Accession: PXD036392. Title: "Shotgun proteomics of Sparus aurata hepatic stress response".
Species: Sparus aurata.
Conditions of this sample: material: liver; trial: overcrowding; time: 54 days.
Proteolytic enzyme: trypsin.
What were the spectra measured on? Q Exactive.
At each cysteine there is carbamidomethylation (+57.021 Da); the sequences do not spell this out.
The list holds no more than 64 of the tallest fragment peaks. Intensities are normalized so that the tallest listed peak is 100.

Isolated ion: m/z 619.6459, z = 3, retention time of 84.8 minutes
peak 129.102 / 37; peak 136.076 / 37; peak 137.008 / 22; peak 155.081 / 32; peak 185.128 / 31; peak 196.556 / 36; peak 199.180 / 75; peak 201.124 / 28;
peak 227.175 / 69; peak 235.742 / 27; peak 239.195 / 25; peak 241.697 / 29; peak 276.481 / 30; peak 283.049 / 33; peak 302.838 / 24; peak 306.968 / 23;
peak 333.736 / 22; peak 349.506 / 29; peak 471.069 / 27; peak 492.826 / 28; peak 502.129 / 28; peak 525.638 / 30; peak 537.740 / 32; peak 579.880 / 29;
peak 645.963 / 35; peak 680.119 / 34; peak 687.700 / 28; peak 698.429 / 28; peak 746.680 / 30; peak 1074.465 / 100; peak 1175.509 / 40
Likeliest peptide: ILLENVTPGMEHNFDK
Confidence: low, 60%
Could also be: none close
Fragment annotation:
y9 1074.465
y9(2+) 537.740
y10 1175.509
b2 227.175
y1-18 129.102
a2 199.180